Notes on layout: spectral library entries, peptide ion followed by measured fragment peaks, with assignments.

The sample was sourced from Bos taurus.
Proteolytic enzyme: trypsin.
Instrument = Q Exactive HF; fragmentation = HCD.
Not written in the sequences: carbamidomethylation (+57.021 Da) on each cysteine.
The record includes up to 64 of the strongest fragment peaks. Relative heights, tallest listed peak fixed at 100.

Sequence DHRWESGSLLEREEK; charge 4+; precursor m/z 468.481
Mz=143.118, intensity=21
Mz=147.113, intensity=100, ion=y1
Mz=159.092, intensity=27, ion=W immonium
Mz=167.093, intensity=10
Mz=171.077, intensity=9
Mz=173.128, intensity=18
Mz=175.119, intensity=39
Mz=177.103, intensity=9
Mz=185.165, intensity=36
Mz=193.097, intensity=14
Mz=199.180, intensity=10
Mz=201.123, intensity=18
Mz=207.087, intensity=14
Mz=215.139, intensity=9
Mz=217.308, intensity=46
Mz=225.099, intensity=14, ion=a2
Mz=226.081, intensity=12
Mz=235.083, intensity=15, ion=b2-18
Mz=236.066, intensity=10
Mz=244.166, intensity=12
Mz=252.109, intensity=47
Mz=253.094, intensity=23, ion=b2
Mz=258.143, intensity=27, ion=y2-18
Mz=260.197, intensity=32
Mz=262.141, intensity=11
Mz=272.171, intensity=13
Mz=276.157, intensity=10, ion=y2
Mz=288.202, intensity=9
Mz=304.115, intensity=16
Mz=348.663, intensity=11
Mz=365.193, intensity=15
Mz=373.281, intensity=8
Mz=400.266, intensity=15
Mz=405.227, intensity=10
Mz=409.200, intensity=16, ion=b3
Mz=426.277, intensity=9
Mz=444.319, intensity=10
Mz=470.746, intensity=9
Mz=478.205, intensity=10, ion=b8(2+)
Mz=493.250, intensity=13
Mz=499.336, intensity=9
Mz=564.288, intensity=52
Mz=579.363, intensity=14
Mz=593.249, intensity=25
Mz=649.374, intensity=15
Mz=654.318, intensity=9
Mz=657.312, intensity=9
Mz=660.348, intensity=10
Mz=662.398, intensity=10
Mz=672.329, intensity=11, ion=y5-18
Mz=675.331, intensity=8
Mz=677.373, intensity=59
Mz=685.458, intensity=34
Mz=690.343, intensity=11, ion=y5
Mz=692.442, intensity=13
Mz=722.346, intensity=11
Mz=723.351, intensity=43, ion=y12-17(2+)
Mz=790.455, intensity=18
Mz=799.362, intensity=9
Mz=799.506, intensity=61
Mz=803.425, intensity=16, ion=y6
Mz=810.468, intensity=13
Mz=822.403, intensity=9
Mz=937.379, intensity=9
Conf.: 0.99

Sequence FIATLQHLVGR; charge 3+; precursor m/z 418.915
Mz=145.096, intensity=9, ion=int. AT-28
Mz=149.023, intensity=62
Mz=159.372, intensity=7
Mz=173.092, intensity=15, ion=int. AT
Mz=175.119, intensity=20, ion=y1
Mz=184.528, intensity=7
Mz=187.144, intensity=11
Mz=199.180, intensity=9
Mz=216.119, intensity=8
Mz=232.140, intensity=28, ion=y2
Mz=233.165, intensity=100, ion=a2
Mz=242.149, intensity=9, ion=int. LQ
Mz=261.161, intensity=12, ion=b2
Mz=268.166, intensity=13
Mz=291.180, intensity=9, ion=y5(2+)
Mz=304.092, intensity=23
Mz=304.135, intensity=44
Mz=331.209, intensity=21, ion=y3
Mz=444.293, intensity=27, ion=y4
Mz=581.352, intensity=60, ion=y5
Mz=692.078, intensity=19
Mz=709.411, intensity=28, ion=y6
Mz=709.958, intensity=8
Mz=774.584, intensity=10
Mz=822.488, intensity=11, ion=y7
Mz=1041.704, intensity=9
Conf.: 0.99